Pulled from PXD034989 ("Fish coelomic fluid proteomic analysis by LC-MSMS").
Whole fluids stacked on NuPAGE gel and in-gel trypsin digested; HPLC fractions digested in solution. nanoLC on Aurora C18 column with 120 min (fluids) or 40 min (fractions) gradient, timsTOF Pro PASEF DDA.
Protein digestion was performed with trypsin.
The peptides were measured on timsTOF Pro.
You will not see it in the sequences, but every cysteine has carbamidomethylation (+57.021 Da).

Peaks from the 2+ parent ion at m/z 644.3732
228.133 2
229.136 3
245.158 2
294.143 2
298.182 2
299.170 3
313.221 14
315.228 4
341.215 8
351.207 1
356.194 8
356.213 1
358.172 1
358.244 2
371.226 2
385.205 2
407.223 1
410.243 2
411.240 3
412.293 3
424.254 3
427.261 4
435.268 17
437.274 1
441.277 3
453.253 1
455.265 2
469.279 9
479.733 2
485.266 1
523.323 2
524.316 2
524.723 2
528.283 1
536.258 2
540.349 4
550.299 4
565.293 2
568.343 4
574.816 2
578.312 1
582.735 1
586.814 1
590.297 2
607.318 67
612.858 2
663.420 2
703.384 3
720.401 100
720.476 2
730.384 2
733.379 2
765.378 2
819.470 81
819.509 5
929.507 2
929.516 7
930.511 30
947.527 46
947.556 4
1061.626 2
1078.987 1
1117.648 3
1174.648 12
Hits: {"LGGLQVLGDLFR": 0.50, "LGGLQVLGDIFR": 0.50}
Measured neutral mass: 1286.732 Da
Ion assignments, assuming the first:
435.268: y3
550.299: y4
607.318: y5
720.401: y6
819.470: y7
410.243: y7++
947.527: y8
1117.648: y10
1174.648: y11
228.133: b3
341.215: b4
469.279: b5
568.343: b6
590.297: y5-NH3
703.384: y6-NH3
929.516: y8-H2O
930.511: y8-NH3
663.420: b7-H2O
313.221: a4
540.349: a6
299.170: GLQ internal
356.194: GGLQ internal
385.205: VLGD internal